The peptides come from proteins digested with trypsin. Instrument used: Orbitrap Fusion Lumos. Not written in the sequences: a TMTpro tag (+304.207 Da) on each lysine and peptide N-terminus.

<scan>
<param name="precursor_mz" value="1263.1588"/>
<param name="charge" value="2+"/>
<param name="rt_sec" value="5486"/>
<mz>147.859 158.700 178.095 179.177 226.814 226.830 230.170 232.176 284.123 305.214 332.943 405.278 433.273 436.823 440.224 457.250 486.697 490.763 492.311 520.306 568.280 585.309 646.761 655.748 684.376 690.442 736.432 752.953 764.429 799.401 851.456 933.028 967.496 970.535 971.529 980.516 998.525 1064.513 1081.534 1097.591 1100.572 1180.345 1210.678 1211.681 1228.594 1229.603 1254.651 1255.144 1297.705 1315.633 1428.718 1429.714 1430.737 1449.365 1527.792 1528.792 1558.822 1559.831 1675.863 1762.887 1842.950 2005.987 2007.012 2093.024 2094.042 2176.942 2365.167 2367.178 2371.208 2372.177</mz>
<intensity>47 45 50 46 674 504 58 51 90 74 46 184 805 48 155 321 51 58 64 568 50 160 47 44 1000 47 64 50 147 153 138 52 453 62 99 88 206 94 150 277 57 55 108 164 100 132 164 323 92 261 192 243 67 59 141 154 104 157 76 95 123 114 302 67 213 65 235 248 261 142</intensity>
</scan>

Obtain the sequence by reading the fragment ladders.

At charge 2+, a precursor m/z of 1263.1588 gives a neutral mass of 2524.303 Da.

Reading the y ions from the C-terminus, with water plus a proton (19.018) as the start:
y? 457.250: +438.232 = unidentified residues
y? 585.309: +128.059 = Q
y? 684.376: +99.067 = V
y? 799.401: +115.025 = D
y? 967.496: +168.095 = possibly A + P
y? 1081.534: +114.038 = N
y? 1228.594: +147.060 = F
y? 1315.633: +87.039 = S
y? 1428.718: +113.085 = L/I
y? 1527.792: +99.074 = V
The gap from the last y ion to the whole peptide (MH+) is 997.52, which corresponds to unidentified residues

b series, N-terminal end first, starting from the mass of a proton (1.007):
b1 433.273: +432.266 = Q with the terminal +304.21
b2 520.306: +87.033 = S
b4 764.429: +244.123 = possibly F + P, or L/I + M
b5 851.456: +87.027 = S
b6 998.525: +147.069 = F
b7 1097.591: +99.066 = V
b8 1210.678: +113.087 = L/I
b9 1297.705: +87.027 = S
b11 1558.822: +261.117 = possibly F + N

What the steps support is QS[244.123 Da]SFVLSFN[168.095 Da]DVQ[438.232 Da]; they leave the rest open. L stands for leucine or isoleucine, which have the same mass.

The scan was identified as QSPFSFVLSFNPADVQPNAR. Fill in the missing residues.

The gap of 244.123 is PF, calculated 244.121.
The gap of 168.095 is PA, calculated 168.090.
The gap of 438.232 is PNAR, calculated 438.234.
Peptide mass: 2524.304 Da (calculated).

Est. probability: 0.99
Interpreted peaks:
mz,ion
457.25,y4
585.31,y5
684.38,y6
799.40,y7
967.50,y9
1081.53,y10
1228.59,y11
1315.63,y12
1428.72,y13
1527.79,y14
2005.99,y18
2093.02,y19
433.27,b1
520.31,b2
764.43,b4
851.46,b5
998.53,b6
1097.59,b7
1210.68,b8
1297.71,b9
1558.82,b11
440.22,y4-17
568.28,y5-17
1064.51,y10-17
980.52,b6-18
405.28,a1
492.31,a2
736.43,a4
970.54,a6
1254.65,precursor-17^2+
284.12,int. PAD
305.21,whole tag
1229.60,y11 M+1
1255.14,precursor-17^2+ M+1
1429.71,y13 M+1
1528.79,y14 M+1
1559.83,b11 M+1